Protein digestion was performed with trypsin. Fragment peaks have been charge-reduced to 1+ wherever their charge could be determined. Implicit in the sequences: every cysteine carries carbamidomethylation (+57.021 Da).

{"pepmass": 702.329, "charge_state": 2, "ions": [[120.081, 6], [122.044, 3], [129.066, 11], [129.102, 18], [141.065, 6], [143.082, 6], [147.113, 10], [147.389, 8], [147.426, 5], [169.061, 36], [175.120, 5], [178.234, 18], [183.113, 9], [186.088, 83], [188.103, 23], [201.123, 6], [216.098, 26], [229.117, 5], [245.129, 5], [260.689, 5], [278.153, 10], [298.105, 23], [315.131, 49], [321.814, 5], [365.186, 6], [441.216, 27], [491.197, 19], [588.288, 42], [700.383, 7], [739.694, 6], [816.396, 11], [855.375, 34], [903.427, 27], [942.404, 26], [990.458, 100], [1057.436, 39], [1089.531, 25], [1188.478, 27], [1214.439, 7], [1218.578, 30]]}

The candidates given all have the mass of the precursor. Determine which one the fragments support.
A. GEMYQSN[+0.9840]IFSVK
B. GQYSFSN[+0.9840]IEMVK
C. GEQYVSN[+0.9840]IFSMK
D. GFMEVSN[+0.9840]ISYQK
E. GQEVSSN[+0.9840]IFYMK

It is E, GQEVSSN[+0.9840]IFYMK.

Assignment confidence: fairly high, 95%
Ions assigned: 147.113 y1, 278.153 y2, 441.216 y3, 588.288 y4, 816.396 y6, 903.427 y7, 990.458 y8, 1089.531 y9, 1218.578 y10, 186.088 b2, 315.131 b3, 129.102 y1-H2O, 169.061 b2-NH3, 298.105 b3-NH3, 201.123 EV-CO internal, 229.117 EV internal, 120.081 F immonium